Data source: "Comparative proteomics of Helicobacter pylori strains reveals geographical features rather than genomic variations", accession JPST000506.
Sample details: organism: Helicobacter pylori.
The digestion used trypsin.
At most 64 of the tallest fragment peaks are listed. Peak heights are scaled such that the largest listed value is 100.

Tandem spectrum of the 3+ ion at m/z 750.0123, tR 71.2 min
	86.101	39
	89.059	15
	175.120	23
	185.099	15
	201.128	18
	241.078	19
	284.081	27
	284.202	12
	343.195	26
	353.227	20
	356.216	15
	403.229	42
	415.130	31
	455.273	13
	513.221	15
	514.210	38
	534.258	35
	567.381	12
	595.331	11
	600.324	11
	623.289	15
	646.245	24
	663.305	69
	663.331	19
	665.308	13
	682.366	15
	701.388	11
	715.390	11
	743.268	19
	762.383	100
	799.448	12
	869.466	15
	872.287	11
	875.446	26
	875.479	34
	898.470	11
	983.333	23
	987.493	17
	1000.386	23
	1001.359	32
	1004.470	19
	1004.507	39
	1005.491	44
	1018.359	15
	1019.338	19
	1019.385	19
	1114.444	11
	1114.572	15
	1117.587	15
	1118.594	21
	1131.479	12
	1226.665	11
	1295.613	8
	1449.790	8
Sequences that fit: {"QD(cam)MVDDQELLELVEMEVR": 0.35, "(cam)-QDMVDDQELLELVEMEVR": 0.15, "QDM(cam)VDDQELLELVEMEVR": 0.10}
Same sequence; the site is what is uncertain.
Neutral mass: 2247.015 Da
Annotated peaks for the leading candidate:
* 175.12 = y1
* 356.22 = int(ELL)
* 403.23 = y3
* 415.13 = b3-NH3
* 513.22 = b4-H2O
* 646.25 = b5
* 663.31 = y5
* 743.27 = b6-H2O
* 762.38 = y6
* 875.48 = y7
* 987.49 = y8-NH3
* 1000.39 = b8-H2O
* 1001.36 = b8-NH3
* 1004.51 = y8
* 1018.36 = b8
* 1114.44 = b9-NH3
* 1117.59 = y9
* 1118.59 = y9 iso1
* 1131.48 = b9